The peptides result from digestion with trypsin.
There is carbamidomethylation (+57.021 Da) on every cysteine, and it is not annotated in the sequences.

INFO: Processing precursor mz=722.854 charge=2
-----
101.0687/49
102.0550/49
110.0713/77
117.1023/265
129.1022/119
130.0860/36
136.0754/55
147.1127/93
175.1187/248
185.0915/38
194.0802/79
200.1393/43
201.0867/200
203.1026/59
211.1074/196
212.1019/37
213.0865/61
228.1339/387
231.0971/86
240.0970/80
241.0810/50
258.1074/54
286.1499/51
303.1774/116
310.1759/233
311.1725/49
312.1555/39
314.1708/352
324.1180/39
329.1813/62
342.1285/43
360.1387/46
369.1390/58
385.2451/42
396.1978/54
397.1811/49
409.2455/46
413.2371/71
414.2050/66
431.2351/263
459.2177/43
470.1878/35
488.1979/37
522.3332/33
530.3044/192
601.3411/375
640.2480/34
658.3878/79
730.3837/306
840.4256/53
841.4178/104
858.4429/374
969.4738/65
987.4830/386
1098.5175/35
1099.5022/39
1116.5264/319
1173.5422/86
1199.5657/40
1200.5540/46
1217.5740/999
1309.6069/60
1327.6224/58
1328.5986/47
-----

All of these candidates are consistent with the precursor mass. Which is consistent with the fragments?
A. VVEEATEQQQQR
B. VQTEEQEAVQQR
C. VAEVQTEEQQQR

Option B. Matched ions (b and y): 4 for A, 12 for B and 3 for C.

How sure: high
Annotated peaks: 175.1187 is y1, 303.1774 is y2, 431.2351 is y3, 530.3044 is y4, 601.3411 is y5, 730.3837 is y6, 858.4429 is y7, 987.4830 is y8, 1116.5264 is y9, 1217.5740 is y10, 228.1339 is b2, 329.1813 is b3, 286.1499 is y2-17, 414.2050 is y3-17, 840.4256 is y7-18, 841.4178 is y7-17, 969.4738 is y8-18, 1098.5175 is y9-18, 1099.5022 is y9-17, 1199.5657 is y10-18, 1200.5540 is y10-17, 1327.6224 is y11-18, 1328.5986 is y11-17, 211.1074 is b2-17, 311.1725 is b3-18, 312.1555 is b3-17, 200.1393 is a2, 201.0867 is int(EA), 203.1026 is int(TE-28), 213.0865 is int(TE-18), 231.0971 is int(TE), 240.0970 is int(EQ-18), 258.1074 is int(EQ), 342.1285 is int(TEE-18), 360.1387 is int(TEE), 488.1979 is int(QTEE), 102.0550 is E immonium